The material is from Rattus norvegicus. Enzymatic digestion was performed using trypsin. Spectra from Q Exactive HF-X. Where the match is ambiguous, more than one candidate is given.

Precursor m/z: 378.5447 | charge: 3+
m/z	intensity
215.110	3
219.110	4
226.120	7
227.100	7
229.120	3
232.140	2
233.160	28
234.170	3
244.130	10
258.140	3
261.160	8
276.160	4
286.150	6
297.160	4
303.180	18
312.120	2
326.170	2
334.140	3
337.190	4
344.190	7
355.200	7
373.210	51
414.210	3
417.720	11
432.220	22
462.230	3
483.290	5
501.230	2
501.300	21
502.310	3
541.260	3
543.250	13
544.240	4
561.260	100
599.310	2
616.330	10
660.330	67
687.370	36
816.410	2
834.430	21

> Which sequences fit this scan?
SVIFADKPEK
Conf.: confident

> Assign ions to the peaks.
y2 276.160 | y3 373.210 | y4 501.300 | y5 616.330 | y6 687.370 | y6++ 344.190 | y7 834.430 | y7++ 417.720 | y2-H2O 258.140 | y3-H2O 355.200 | y4-H2O 483.290 | y5-NH3 599.310 | y7-H2O 816.410 | internal-FAD 334.140

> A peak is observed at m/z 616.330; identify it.
m/z 616.330, ion y5, the last 5 residues (DKPEK), charge 1+.